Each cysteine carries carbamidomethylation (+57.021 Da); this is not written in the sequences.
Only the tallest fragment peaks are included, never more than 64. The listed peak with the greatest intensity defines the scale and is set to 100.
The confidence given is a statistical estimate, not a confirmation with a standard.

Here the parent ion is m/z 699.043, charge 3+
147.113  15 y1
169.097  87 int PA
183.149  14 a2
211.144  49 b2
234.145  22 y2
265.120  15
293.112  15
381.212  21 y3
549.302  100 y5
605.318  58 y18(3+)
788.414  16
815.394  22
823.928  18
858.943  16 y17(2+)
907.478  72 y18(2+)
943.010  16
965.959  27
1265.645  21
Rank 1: IPAPAAADRTPSVEAVPAFSK (90%)
Mods: none
Share of listed intensity explained: 75%
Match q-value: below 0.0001
Protein: tRNA/rRNA methyltransferase (CCNA_01691, A0A0H3C8K3)
Protein positions: 190-210
Order not shown by the fragments: I1-P2, A5-V16, P17-A18

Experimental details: Sample: Caulobacter vibrioides. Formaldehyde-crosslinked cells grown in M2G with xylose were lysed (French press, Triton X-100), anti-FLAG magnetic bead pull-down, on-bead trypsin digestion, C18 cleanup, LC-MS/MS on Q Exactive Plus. Recorded for this sample: strain: NA1000 derivative; material: cells; extract: anti-FLAG co-immunoprecipitation after formaldehyde crosslinking. For digestion, trypsin was used. Fragment spectra were generated by HCD and measured on Q Exactive Plus.